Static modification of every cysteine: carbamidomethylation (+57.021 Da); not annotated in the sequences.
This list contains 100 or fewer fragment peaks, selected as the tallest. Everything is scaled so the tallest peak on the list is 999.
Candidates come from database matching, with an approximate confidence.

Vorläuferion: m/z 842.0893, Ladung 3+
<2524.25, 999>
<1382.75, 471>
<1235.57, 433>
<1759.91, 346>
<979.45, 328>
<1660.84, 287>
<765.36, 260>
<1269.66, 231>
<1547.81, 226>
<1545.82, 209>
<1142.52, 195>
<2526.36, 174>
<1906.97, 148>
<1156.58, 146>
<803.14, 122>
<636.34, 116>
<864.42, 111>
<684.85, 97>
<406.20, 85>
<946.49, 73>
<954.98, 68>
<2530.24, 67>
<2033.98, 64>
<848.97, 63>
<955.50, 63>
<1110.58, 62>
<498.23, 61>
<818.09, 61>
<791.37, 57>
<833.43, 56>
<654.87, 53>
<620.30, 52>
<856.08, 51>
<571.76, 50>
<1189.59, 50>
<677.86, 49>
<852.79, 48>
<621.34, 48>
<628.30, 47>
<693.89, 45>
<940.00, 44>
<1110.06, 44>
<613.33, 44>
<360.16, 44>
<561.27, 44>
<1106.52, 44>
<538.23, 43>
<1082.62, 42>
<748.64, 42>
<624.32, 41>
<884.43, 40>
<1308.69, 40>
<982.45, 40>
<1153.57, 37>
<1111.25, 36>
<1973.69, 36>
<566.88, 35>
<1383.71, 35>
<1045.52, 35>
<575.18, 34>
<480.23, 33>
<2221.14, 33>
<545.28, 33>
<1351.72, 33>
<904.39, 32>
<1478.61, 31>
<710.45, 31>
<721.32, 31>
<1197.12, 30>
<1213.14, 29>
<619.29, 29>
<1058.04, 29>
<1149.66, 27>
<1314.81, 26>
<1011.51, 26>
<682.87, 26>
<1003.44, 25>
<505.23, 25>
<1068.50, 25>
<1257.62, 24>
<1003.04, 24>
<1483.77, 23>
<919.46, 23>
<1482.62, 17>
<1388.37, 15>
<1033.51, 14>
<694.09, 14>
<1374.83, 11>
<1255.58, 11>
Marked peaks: none
ID: none found

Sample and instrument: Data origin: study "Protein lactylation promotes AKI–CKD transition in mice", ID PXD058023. This sample is of Mus musculus origin. Cleaved with trypsin. The experiment used timsTOF Pro as its mass spectrometer. Processing: isotope clusters collapsed and converted to charge 1; other peaks left as measured.